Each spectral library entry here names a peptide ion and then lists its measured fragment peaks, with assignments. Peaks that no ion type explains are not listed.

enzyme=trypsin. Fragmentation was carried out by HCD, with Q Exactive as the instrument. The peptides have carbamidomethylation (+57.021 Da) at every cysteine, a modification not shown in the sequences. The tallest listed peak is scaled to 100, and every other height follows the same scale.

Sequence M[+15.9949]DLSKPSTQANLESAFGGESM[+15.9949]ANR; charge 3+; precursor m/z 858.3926
199.071 4 b2-CH4SO
200.140 5 int(NL-CO)
216.135 7 int(SK)
228.134 5 int(NL)
263.069 19 b2
289.162 5 y2
312.154 7 b3-CH4SO
360.201 6 y3
376.153 26 b3
414.197 5 int(PSTQ)
463.184 14 b4
492.714 12 y9^2
502.741 5 b9^2
507.236 6 y4
530.266 7 y5-CH4SO
538.260 10 b10^2
586.768 10 b11-NH3^2
591.281 7 b5
594.265 19 y5
595.277 33 b11^2
599.278 6 int(PSTQAN)
643.311 6 b12-NH3^2
651.821 30 b12^2
707.833 6 b13-NH3^2
716.337 18 b13^2
723.311 7 y6
750.855 11 b14-H2O^2
759.863 5 b14^2
773.353 27 y8-CH4SO
780.330 28 y7
786.379 6 b15-H2O^2
786.871 7 b15-NH3^2
837.351 100 y8
876.427 5 b8
920.422 22 y9-CH4SO
984.419 70 y9
991.457 8 y10-CH4SO
1004.476 9 b9
1055.455 18 y10
1057.495 4 b10-H2O
1075.511 10 b10
1078.485 14 y11-CH4SO
1142.488 44 y11
1189.548 15 b11
1207.526 7 y12-CH4SO
1253.518 5 y12-H2O
1271.533 24 y12
1302.646 5 b12
1384.621 5 y13
1589.745 4 b15
Match probability: 99%

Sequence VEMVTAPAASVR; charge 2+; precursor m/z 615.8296
102.055 4 imm(E)
104.053 12 imm(M)
159.077 1 int(AS)
175.119 8 y1
201.123 32 a2
203.121 19 int(MV-CO)
229.118 83 b2
231.117 9 int(MV)
233.095 2 int(EM-CO)
261.090 4 int(EM)
300.677 7 y6^2
332.163 3 a3
342.148 2 b3-H2O
360.159 33 b3
361.216 3 y3
431.232 4 a4
459.226 3 b4
461.208 2 int(EMVT)
542.264 1 b5-H2O
560.276 1 b5
583.315 2 y6-NH3
600.346 77 y6
613.297 1 b6-H2O
671.383 27 y7
772.430 100 y8
871.500 30 y9
1002.540 24 y10
Match probability: 99%

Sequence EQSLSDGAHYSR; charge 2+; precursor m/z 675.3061
101.071 33 imm(Q)
102.055 48 a1
129.066 29 int(GA)
175.119 52 y1
201.124 13 int(SL)
240.098 58 b2-H2O
241.082 22 b2-NH3
258.108 37 b2
262.152 26 y2
327.129 67 b3-H2O
345.139 19 b3
416.215 17 int(QSLS)
425.214 37 y3
440.215 15 b4-H2O
446.699 16 y8^2
527.245 22 b5-H2O
546.756 29 y10^2
562.274 34 y4
602.277 13 y11-NH3^2
666.304 94 p-H2O^2
690.332 61 y6
771.314 13 b8-NH3
805.356 38 y7
892.390 100 y8
1005.476 22 y9
1092.508 80 y10
Match probability: 99%